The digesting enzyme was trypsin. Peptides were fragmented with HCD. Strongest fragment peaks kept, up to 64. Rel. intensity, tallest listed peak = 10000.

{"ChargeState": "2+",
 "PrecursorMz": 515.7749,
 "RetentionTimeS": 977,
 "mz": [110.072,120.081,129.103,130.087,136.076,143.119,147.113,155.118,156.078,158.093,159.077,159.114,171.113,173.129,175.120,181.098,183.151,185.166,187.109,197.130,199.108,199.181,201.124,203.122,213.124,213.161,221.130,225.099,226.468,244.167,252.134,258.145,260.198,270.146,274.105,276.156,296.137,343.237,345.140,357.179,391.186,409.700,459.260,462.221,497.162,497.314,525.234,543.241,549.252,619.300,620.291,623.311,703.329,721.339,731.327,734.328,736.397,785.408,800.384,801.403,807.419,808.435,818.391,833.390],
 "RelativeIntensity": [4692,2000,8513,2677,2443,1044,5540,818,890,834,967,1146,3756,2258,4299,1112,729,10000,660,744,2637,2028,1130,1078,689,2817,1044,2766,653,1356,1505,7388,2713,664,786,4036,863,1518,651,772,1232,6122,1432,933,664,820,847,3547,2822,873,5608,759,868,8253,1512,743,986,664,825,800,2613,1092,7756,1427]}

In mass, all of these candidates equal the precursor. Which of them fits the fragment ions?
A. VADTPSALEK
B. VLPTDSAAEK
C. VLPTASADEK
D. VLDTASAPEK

Select C (VLPTASADEK). The matched b and y ions number 3 for A, 7 for B, 10 for C and 5 for D.

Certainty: 99%
Assigned peaks: 129.10 [y1-H2O]; 130.09 [y1-NH3]; 147.11 [y1]; 159.08 [internal AS]; 171.11 [internal PT-CO]; 181.10 [internal PT-H2O]; 185.17 [a2]; 199.11 [internal PT]; 213.16 [b2]; 252.13 [internal PTA-H2O]; 258.15 [y2-H2O]; 270.15 [internal PTA]; 274.11 [internal SAD]; 276.16 [y2]; 345.14 [internal ASAD]; 357.18 [internal PTAS]; 391.19 [y3]; 409.70 [y8(2+)]; 462.22 [y4]; 543.24 [internal PTASAD]; 549.25 [y5]; 620.29 [y6]; 703.33 [y7-H2O]; 721.34 [y7]; 800.38 [y8-H2O]; 818.39 [y8]